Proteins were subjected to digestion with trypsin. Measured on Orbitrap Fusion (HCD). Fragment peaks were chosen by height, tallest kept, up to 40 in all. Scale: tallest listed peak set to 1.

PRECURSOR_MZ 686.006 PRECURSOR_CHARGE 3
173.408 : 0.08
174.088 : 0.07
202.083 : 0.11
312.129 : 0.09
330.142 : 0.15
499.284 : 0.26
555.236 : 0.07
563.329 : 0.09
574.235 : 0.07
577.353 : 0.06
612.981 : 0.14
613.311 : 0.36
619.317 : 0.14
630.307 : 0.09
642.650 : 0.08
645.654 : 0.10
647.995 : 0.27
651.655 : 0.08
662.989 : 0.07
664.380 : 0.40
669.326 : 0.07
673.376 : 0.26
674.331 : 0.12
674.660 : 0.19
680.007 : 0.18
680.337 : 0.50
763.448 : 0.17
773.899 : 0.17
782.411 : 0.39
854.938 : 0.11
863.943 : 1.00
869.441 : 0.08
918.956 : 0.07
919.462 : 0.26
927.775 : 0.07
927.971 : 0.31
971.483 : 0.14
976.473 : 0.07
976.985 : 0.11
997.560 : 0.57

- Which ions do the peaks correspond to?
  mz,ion
577.353,y5
664.380,y6
763.448,y7
997.560,y9
499.284,y9++
563.329,y10++
673.376,y12++
782.411,y13++
863.943,y14++
927.971,y15++
971.483,y16++
647.995,y16+++
202.083,b2
330.142,b3
773.899,y13-NH3++
854.938,y14-H2O++
919.462,y15-NH3++
312.129,b3-H2O
174.088,a2
680.007,precursor-H2O+++
680.337,precursor-NH3+++

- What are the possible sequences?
  NSQYW[Dioxidation]GYKPHVSGVVFR (high)